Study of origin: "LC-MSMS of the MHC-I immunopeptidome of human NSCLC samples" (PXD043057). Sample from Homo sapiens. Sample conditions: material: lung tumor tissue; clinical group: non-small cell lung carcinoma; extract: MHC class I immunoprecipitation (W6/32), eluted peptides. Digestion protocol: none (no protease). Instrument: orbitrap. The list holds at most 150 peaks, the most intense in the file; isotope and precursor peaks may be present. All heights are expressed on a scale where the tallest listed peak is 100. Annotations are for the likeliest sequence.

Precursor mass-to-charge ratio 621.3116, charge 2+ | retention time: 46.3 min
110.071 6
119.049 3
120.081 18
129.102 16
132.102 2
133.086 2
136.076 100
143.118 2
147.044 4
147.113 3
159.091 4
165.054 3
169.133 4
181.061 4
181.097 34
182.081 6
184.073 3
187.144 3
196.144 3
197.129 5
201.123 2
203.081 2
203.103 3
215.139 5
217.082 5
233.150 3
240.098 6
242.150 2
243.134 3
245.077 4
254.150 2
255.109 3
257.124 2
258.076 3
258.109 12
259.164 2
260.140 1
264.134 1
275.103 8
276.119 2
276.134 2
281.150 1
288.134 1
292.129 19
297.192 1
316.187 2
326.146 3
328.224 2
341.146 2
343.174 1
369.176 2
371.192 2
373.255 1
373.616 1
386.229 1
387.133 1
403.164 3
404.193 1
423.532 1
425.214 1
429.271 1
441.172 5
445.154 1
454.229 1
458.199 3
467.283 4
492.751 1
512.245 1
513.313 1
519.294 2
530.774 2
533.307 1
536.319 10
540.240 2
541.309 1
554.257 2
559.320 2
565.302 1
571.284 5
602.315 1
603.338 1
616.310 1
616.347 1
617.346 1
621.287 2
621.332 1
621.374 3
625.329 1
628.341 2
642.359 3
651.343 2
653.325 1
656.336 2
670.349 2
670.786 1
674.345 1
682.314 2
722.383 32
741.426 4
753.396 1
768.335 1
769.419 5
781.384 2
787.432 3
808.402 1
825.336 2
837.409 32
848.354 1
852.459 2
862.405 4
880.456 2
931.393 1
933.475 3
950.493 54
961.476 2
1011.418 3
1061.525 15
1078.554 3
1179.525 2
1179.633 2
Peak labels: 136.076 = imm(Y); 182.081 = y1; 242.150 = internal-QI; 264.134 = a2; 275.103 = b2-NH3; 281.150 = y2; 292.129 = b2; 343.174 = internal-ADR; 458.199 = internal-DADR; 519.294 = y4-NH3; 530.774 = b9^2+; 536.319 = y4; 651.343 = y5; 722.383 = y6; 837.409 = y7; 862.405 = b7; 933.475 = y8-NH3; 950.493 = y8; 961.476 = b8; 1061.525 = y9-NH3; 1078.554 = y9
First choice: YQIDADRVVY
Posterior probability: 99%
Elemental formula: C56H84N14O18; Calculated mass: 1240.6088 Da; Matched intensity: 50%; Backbone bonds with an ion: 9 of 9; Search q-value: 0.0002; Protein: AMP deaminase 1 (AMPD1, P23109); Neutral mass: 1240.609 Da